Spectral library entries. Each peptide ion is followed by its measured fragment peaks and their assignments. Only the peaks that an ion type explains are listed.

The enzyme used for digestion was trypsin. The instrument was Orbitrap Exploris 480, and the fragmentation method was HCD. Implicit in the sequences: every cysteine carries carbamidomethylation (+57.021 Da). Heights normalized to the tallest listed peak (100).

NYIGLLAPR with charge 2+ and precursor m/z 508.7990
mz[739.48] = 70 y7
mz[626.40] = 100 y6
mz[569.38] = 8 y5
mz[456.29] = 17 y4
mz[391.20] = 9 b3
mz[343.21] = 10 y3
mz[278.11] = 24 b2
mz[255.15] = 16 y2-17
mz[250.12] = 83 a2
mz[175.12] = 27 y1
mz[136.08] = 51 imm. Y
Confidence: 0.99

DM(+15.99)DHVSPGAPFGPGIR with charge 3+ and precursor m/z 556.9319
mz[926.37] = 33 b9
mz[898.37] = 9 a9
mz[862.37] = 8 b9-64
mz[855.33] = 31 b8
mz[791.33] = 6 b8-64
mz[701.26] = 31 b6
mz[683.24] = 10 b6-18
mz[646.37] = 84 y6
mz[637.26] = 8 b6-64
mz[614.22] = 26 b5
mz[586.23] = 15 a5
mz[550.23] = 8 b5-64
mz[515.16] = 18 b4
mz[499.30] = 100 y5
mz[487.16] = 8 a4
mz[482.27] = 8 y5-17
mz[442.28] = 29 y4
mz[372.21] = 47 y7^2
mz[302.15] = 8 internal PFG
mz[226.12] = 14 internal PGA
mz[175.12] = 24 y1
mz[120.08] = 11 imm. F
mz[110.07] = 9 imm. H
Confidence: 0.99

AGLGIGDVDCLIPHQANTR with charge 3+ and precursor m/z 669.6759
mz[1324.64] = 4 y11
mz[1209.62] = 3 y10
mz[1049.59] = 5 y9
mz[936.50] = 16 y8
mz[883.44] = 2 y16^2
mz[823.42] = 100 y7
mz[806.39] = 4 y7-17
mz[798.38] = 8 y14^2
mz[726.36] = 4 y6
mz[712.36] = 2 y12^2
mz[662.82] = 3 y11^2
mz[605.31] = 3 y10^2
mz[589.31] = 6 y5
mz[502.23] = 2 internal DCLI
mz[488.22] = 2 internal VDCL
mz[461.25] = 5 y4
mz[412.25] = 2 b5
mz[412.21] = 8 y7^2
mz[390.21] = 2 y3
mz[389.15] = 5 internal DCL
mz[387.15] = 2 internal GDVD
mz[384.26] = 10 a5
mz[375.13] = 2 internal VDC
mz[363.69] = 3 y6^2
mz[299.17] = 15 b4
mz[286.14] = 2 internal IGD
mz[276.07] = 3 internal DC
mz[274.12] = 2 internal CL
mz[271.18] = 5 a4
mz[242.15] = 4 b3
mz[235.12] = 2 internal PH
mz[228.13] = 5 internal GLG
mz[215.10] = 2 internal DV
mz[200.10] = 2 internal QA
mz[175.12] = 3 y1
mz[171.11] = 6 internal GL
mz[143.12] = 12 internal GL-28
mz[133.04] = 2 imm. C(cam)
mz[129.07] = 2 b2
mz[110.07] = 2 imm. H
Confidence: 0.99

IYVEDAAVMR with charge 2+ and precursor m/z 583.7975
mz[1053.50] = 29 y9
mz[890.44] = 100 y8
mz[873.41] = 1 y8-17
mz[872.43] = 2 y8-18
mz[791.37] = 70 y7
mz[773.36] = 6 y7-18
mz[662.33] = 36 y6
mz[547.30] = 39 y5
mz[476.26] = 8 y4
mz[459.24] = 1 y4-17
mz[405.23] = 5 y3
mz[388.20] = 3 y3-17
mz[387.15] = 2 internal EDAA
mz[376.22] = 2 b3
mz[357.18] = 2 internal DAAV
mz[344.15] = 3 internal VED
mz[316.11] = 1 internal EDA
mz[306.16] = 5 y2
mz[289.13] = 4 y2-17
mz[277.15] = 41 b2
mz[263.14] = 6 internal YV
mz[258.11] = 2 internal DAA
mz[249.16] = 82 a2
mz[242.15] = 3 internal AAV
mz[235.14] = 13 internal YV-28
mz[229.12] = 4 internal VE
mz[201.12] = 6 internal VE-28
mz[175.12] = 14 y1
mz[158.09] = 1 y1-17
mz[136.08] = 72 imm. Y
mz[112.09] = 1 imm. R-17
Confidence: 0.99